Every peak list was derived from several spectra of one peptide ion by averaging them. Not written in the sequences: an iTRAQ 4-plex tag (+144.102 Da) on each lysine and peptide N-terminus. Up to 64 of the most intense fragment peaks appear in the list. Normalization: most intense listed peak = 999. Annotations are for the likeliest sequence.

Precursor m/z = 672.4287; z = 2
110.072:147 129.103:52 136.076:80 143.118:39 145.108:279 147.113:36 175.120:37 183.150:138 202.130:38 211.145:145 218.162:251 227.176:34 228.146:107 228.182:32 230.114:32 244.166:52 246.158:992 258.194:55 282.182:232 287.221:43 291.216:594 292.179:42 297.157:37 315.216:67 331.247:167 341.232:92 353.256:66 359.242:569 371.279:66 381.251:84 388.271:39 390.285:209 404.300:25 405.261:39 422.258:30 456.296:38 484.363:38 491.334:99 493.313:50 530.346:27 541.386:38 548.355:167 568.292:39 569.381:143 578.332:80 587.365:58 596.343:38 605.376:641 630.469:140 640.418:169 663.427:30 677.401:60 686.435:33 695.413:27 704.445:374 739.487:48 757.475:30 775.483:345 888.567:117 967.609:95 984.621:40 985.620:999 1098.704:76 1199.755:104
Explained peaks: 291.216 (y1), 390.285 (y2), 491.334 (y3), 548.355 (y4), 605.376 (y5), 704.445 (y6), 775.483 (y7), 888.567 (y8), 985.620 (y9), 493.313 (y9(2+)), 1098.704 (y10), 246.158 (b1), 359.242 (b2), 456.296 (b3), 569.381 (b4), 640.418 (b5), 739.487 (b6), 530.346 (y4-H2O), 587.365 (y5-H2O), 686.435 (y6-H2O), 757.475 (y7-H2O), 967.609 (y9-H2O), 341.232 (b2-H2O), 218.162 (a1), 331.247 (a2), 541.386 (a4), 663.427 (p-H2O(2+)), 183.150 (internal-IP-CO), 211.145 (internal-IP), 282.182 (internal-PLA), 381.251 (internal-PLAV), 145.108 (cleaved tag)
Match: TIPLAVGGTVK (99%)
Elemental formula: C56[13C]6H110N14[15N]2O16
Calculated mass: 1342.8428 Da
Order taken from the database: none

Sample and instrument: The analysed material came from Plasmodium falciparum. Fragmentation type: HCD.